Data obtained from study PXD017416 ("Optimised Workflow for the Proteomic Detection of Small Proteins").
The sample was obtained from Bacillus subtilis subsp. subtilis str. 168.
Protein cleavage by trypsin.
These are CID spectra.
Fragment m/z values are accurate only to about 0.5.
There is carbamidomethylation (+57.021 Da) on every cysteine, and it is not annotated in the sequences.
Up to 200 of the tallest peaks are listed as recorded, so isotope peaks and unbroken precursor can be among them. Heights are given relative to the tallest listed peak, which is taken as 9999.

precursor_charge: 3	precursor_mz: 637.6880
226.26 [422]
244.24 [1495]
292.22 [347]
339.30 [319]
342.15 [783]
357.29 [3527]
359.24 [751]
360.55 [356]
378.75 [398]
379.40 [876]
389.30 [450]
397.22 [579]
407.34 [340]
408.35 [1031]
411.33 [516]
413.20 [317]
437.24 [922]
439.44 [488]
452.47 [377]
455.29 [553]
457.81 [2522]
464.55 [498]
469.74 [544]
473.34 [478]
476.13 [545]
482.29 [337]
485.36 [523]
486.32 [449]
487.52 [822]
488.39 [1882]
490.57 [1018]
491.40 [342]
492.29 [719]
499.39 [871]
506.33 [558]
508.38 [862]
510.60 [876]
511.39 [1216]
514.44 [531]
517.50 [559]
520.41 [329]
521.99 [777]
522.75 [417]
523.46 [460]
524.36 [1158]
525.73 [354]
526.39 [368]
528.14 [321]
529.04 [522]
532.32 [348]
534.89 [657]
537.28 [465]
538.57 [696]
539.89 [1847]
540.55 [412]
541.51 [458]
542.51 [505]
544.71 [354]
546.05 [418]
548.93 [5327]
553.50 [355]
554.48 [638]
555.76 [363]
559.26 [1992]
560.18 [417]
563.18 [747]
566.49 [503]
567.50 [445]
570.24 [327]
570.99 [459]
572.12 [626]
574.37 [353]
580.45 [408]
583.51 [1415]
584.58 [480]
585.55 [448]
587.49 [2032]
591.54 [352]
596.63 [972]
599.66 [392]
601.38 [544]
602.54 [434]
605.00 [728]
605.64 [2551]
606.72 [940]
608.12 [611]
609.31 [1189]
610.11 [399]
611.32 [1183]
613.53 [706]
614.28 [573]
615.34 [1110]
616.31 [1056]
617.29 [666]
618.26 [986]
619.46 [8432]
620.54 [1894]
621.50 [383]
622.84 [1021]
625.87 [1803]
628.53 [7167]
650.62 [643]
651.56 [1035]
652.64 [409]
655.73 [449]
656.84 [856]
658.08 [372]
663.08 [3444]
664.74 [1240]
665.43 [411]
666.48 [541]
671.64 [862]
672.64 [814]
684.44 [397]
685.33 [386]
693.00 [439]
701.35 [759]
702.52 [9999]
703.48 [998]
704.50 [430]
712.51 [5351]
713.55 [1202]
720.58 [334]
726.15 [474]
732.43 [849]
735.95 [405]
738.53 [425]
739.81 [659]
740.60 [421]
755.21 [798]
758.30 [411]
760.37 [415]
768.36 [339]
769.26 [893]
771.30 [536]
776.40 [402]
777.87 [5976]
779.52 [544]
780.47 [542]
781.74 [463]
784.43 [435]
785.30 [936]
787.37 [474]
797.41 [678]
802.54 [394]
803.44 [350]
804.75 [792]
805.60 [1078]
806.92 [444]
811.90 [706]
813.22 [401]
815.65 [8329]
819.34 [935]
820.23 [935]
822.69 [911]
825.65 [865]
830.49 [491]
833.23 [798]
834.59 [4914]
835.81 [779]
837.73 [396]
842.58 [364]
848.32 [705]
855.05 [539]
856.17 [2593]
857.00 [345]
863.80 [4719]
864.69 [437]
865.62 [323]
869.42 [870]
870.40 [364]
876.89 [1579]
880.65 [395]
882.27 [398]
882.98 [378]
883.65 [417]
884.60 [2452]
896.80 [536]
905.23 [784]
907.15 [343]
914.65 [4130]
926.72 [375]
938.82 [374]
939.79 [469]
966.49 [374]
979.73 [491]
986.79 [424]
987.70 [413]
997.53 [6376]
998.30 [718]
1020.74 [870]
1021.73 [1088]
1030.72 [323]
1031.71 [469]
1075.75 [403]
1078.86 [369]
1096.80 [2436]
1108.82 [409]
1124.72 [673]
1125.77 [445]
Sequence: AETEKPDLIVLDVMLPK
Assignment confidence: 99%
Runners-up: none close
Calculated mass: 1910.0435 Da
Error: -0.7 ppm
Share of listed intensity explained: 44%
Bond coverage: 12 of 16
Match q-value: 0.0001
Order not shown by the fragments: A1-E2, E4-K5, D7-L8, P16-K17
Explained peaks: [(244.24, "y2"), (357.29, "y3"), (408.35, "y7 2+"), (457.81, "y8 2+"), (488.39, "y4"), (490.57, "b9-H2O 2+"), (499.39, "b9 2+"), (548.93, "b10 2+"), (559.26, "b5"), (560.18, "b5 isotope"), (587.49, "y5"), (596.63, "b11-H2O 2+"), (605.64, "b11 2+"), (628.53, "y11 2+"), (663.08, "b12 2+"), (702.52, "y6"), (703.48, "y6 isotope"), (712.51, "b13 2+"), (777.87, "b14 2+"), (805.60, "y14 2+"), (815.65, "y7"), (834.59, "b15 2+"), (856.17, "y15 2+"), (884.60, "b8"), (914.65, "y8"), (997.53, "b9"), (1096.80, "b10")]